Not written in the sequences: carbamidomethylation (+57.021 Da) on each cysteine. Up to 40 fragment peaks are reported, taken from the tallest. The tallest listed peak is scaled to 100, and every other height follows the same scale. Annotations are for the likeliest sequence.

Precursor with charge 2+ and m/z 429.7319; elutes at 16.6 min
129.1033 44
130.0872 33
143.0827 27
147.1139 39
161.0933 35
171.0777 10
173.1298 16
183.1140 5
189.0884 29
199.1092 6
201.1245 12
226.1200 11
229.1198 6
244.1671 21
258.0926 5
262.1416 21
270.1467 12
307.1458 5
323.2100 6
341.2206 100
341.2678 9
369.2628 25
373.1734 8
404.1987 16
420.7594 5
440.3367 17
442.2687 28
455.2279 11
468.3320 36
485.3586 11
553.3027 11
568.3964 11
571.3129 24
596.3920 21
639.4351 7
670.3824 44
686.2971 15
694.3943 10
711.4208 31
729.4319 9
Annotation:
147.1139,y1 +K
244.1671,y2 +P
341.2206,y3 +P
442.2687,y4 +T
571.3129,y5 +E
670.3824,y6 +V
189.0884,b2 +ST
129.1033,y1-H2O
130.0872,y1-NH3
323.2100,y3-H2O
553.3027,y5-H2O
171.0777,b2-H2O
270.1467,b3-H2O
161.0933,a2
173.1298,internal TV-CO
183.1140,internal TV-H2O
199.1092,internal TP
201.1245,internal TV
229.1198,internal VE
Possible sequences:
#1 STVETPPK (0.99)
Modified residues: none | Monoisotopic mass: 857.4494 Da | Error: -0.2 ppm | Bonds covered: 6 of 7 | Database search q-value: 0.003 | From protein: Xaa-Pro aminopeptidase 3 (LOC113494580, A0A7E5VKQ5) | Residues: 30-37 | Peptide ends: one end was not made by the enzyme

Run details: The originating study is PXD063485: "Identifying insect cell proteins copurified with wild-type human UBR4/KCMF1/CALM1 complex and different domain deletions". Sample origin: Trichoplusia ni. Enzymatic digestion was performed using trypsin. The measurements used Orbitrap Exploris 480 as the mass spectrometer and HCD for fragmentation.